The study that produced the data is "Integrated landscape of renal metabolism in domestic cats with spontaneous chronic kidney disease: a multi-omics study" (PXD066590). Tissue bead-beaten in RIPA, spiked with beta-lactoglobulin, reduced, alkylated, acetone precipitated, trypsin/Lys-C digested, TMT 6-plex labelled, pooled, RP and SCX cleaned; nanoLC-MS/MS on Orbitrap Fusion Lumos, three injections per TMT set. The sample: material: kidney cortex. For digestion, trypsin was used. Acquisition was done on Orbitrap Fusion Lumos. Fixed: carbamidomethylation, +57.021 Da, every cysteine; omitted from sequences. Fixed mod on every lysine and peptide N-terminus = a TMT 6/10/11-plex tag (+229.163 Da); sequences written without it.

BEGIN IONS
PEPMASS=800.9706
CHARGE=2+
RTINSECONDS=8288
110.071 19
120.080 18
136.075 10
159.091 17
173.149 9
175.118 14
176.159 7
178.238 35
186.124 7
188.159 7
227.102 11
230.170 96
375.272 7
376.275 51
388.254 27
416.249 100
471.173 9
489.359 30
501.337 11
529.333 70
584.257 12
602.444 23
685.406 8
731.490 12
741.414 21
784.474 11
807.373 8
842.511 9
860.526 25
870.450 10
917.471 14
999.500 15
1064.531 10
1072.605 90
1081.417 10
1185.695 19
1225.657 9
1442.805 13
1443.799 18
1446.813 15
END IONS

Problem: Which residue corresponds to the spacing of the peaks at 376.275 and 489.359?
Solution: Delta = 113.084; match: leucine or isoleucine (L/I) (residue mass 113.084).

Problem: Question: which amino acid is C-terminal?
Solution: Lysine (K).

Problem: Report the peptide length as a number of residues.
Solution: The peptide has 9 residues.

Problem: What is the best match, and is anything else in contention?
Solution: WLPDEEILK
Match confidence: 99%
Next best: none in contention

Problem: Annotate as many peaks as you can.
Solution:
- 159.091: imm. W
- 230.170: cleaved tag
- 376.275: y1
- 388.254: a1
- 416.249: b1
- 471.173: int PDEE
- 489.359: y2
- 501.337: a2
- 529.333: b2
- 584.257: int PDEEI
- 602.444: y3
- 731.490: y4
- 741.414: b4
- 842.511: y5-H2O
- 860.526: y5
- 870.450: b5
- 999.500: b6
- 1072.605: y7
- 1185.695: y8
- 1225.657: b8

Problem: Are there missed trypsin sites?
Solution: No.

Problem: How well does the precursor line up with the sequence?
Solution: Calculated m/z 800.9712 implies an error of -0.7 ppm.

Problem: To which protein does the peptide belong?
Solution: TROVE domain-containing protein (RO60, A0ABI7Y3N1), residues 352 to 360.

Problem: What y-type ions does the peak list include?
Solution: y1, y2, y3, y4, y5, y7 and y8.